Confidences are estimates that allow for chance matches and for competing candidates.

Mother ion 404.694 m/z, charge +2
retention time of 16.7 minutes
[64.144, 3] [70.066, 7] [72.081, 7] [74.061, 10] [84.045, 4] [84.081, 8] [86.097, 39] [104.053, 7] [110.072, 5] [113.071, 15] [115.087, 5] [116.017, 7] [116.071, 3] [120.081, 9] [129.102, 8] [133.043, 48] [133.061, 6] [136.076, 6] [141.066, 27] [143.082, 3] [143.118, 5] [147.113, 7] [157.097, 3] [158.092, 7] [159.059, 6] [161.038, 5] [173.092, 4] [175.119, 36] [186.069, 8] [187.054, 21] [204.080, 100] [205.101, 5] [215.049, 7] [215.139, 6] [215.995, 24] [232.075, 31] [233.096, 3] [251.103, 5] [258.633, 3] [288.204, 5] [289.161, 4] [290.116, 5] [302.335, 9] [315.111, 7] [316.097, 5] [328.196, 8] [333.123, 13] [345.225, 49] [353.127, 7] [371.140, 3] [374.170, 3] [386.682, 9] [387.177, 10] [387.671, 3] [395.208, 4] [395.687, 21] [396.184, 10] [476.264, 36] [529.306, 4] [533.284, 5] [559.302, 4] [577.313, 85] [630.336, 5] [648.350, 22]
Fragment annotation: 74.061 imm. T | 86.097 imm. L/I | 104.053 imm. M | 133.043 a1 | 158.092 y1-NH3 | 173.092 int(AT) | 175.119 y1 | 204.080 a2 | 205.101 int(TM-CO) | 232.075 b2 | 233.096 int(TM) | 288.204 y2 | 289.161 y5(2+) | 290.116 int(TMG) | 315.111 b3-H2O | 328.196 y3-NH3 | 333.123 b3 | 345.225 y3 | 395.687 precursor-H2O(2+) | 396.184 precursor-NH3(2+) | 476.264 y4 | 559.302 y5-H2O | 577.313 y5 | 630.336 y6-H2O | 648.350 y6
Putative peptide: C(+57.02)ATMGIR 0.99
Mods: carbamidomethylation on C1 | Calculated mass: 807.3731 Da | Share of listed intensity explained: 66% | Cleavages seen: 6 of 6 | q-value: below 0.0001 | Measured neutral mass: 807.373 Da | Order not fixed by the main ion series: none

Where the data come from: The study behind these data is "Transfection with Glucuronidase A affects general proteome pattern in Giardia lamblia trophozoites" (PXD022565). The sample was prepared from Giardia duodenalis assemblage B. Conditions of this sample: strain: WBC6; material: trophozoites; genotype: wild type (untransfected); medium: modified TYI-S-33. The sample was digested using trypsin. The instrument in this experiment was Q Exactive HF; ions were fragmented by HCD.